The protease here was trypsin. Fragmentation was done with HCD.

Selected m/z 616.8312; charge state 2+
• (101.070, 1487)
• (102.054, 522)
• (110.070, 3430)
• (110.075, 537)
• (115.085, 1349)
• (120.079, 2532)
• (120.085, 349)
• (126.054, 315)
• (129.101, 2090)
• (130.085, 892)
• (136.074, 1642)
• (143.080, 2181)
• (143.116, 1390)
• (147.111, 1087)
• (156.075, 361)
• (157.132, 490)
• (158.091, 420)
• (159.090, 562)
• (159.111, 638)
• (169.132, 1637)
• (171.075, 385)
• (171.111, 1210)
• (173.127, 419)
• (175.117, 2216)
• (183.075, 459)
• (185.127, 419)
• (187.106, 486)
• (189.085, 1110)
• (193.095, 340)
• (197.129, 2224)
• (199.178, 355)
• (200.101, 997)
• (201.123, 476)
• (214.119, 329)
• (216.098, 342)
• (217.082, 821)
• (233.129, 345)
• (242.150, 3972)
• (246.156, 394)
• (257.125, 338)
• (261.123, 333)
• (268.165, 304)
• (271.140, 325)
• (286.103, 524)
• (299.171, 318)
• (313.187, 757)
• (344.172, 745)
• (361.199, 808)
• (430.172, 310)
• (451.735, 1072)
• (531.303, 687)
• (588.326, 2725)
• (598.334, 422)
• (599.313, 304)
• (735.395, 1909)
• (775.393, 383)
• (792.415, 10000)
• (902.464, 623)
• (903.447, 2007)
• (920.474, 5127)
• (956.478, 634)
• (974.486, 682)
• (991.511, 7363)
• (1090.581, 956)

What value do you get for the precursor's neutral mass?
Neutral mass: 1231.648 Da; formula: (m/z − 1.00728) × 2.

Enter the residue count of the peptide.
12 residues long.

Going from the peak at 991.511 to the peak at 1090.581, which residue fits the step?
It works out to 99.070, which fits valine (V) (residue mass 99.068).

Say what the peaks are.
101.070 imm. Q, 115.085 a2, 120.079 imm. F, 143.080 b2, 143.116 internal-AV-CO, 158.091 y1-NH3, 159.090 imm. W, 171.111 internal-AV, 175.117 y1, 200.101 internal-AQ, 242.150 b3, 257.125 internal-AQG, 299.171 internal-VAQ, 313.187 b4, 344.172 y2-NH3, 361.199 y2, 531.303 y4, 588.326 y5, 735.395 y6, 775.393 y7-NH3, 792.415 y7, 903.447 y8-NH3, 920.474 y8, 974.486 y9-NH3, 991.511 y9, 1090.581 y10

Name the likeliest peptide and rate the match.
AAVAQGFGGIWR
Estimated probability: 99%